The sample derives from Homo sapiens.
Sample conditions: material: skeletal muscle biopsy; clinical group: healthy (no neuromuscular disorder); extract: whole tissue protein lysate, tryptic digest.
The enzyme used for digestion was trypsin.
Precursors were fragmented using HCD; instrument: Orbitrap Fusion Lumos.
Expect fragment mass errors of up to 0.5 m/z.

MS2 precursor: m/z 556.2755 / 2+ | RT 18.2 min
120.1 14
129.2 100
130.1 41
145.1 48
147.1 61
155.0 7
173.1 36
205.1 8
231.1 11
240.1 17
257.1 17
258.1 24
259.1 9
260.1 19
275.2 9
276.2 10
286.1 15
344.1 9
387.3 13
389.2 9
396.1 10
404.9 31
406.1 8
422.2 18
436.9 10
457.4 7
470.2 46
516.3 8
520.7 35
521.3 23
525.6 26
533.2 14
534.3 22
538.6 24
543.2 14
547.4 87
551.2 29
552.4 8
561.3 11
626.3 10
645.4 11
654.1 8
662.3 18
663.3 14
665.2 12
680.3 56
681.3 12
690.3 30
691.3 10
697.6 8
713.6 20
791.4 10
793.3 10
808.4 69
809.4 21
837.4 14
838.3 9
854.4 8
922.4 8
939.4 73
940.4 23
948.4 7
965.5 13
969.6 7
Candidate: ATMKEEFQK
Certainty: 99%
Alternatives: none
Monoisotopic mass: 1110.5379 Da; Precursor mass error: -1.3 ppm; Bonds covered: 8 of 8; Neutral mass: 1110.536 Da; Termini: one end was not made by the enzyme; Order not fixed by the main ion series: none
Peak identities:
y1: 147.1
y2: 275.2
y3: 422.2
y4: 551.2
y5: 680.3
y6: 808.4
y6++: 404.9
y7: 939.4
y7++: 470.2
y8++: 520.7
b2: 173.1
b5: 561.3
b6: 690.3
b7: 837.4
b8: 965.5
y1-H2O: 129.2
y2-H2O: 257.1
y2-NH3: 258.1
y4-NH3: 534.3
y6-NH3: 791.4
y7-NH3: 922.4
b2-H2O: 155.0
b3-H2O: 286.1
b5-H2O: 543.2
b8-NH3: 948.4
a2: 145.1
a3 or y4++: 276.2
y4-H2O or a5: 533.2
y5-H2O or a6: 662.3
precursor-H2O++: 547.4
Imm-F: 120.1
y4 13C: 552.4
y5 13C: 681.3
b6 13C: 691.3
y6 13C: 809.4
b7 13C: 838.3
y7 13C: 940.4